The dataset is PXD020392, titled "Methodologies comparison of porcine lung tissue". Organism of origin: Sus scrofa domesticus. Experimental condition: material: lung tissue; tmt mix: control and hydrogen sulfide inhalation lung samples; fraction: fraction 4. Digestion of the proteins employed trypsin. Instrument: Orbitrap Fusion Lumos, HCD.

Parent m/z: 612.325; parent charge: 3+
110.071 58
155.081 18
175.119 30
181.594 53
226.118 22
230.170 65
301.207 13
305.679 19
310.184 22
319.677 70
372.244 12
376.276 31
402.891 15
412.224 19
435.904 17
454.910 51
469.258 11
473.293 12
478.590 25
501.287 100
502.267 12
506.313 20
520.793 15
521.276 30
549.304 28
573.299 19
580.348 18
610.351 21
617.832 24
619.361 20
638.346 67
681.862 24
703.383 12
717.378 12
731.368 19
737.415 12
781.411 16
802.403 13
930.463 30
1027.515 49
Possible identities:
- [+229.1629]-AAEHVAPGAASAPTAER - 99%
Modified residues: a TMT 6/10/11-plex tag on the N-terminus
Share of listed intensity explained: 56%
Cleavages seen: 11 of 16
Order not fixed by the main ion series: G8-A9, S11-A12, P13-E16
Peak assignments:
110.071	immonium H
155.081	int PG
175.119	y(1)
226.118	int APG
230.170	tag ion
301.207	b(1)
319.677	b(4) 2+
372.244	b(2)
473.293	a(3)
501.287	b(3)
573.299	y(5)
610.351	a(4)
638.346	b(4)
731.368	y(7)
737.415	b(5)
802.403	y(8)
930.463	y(10)
1027.515	y(11)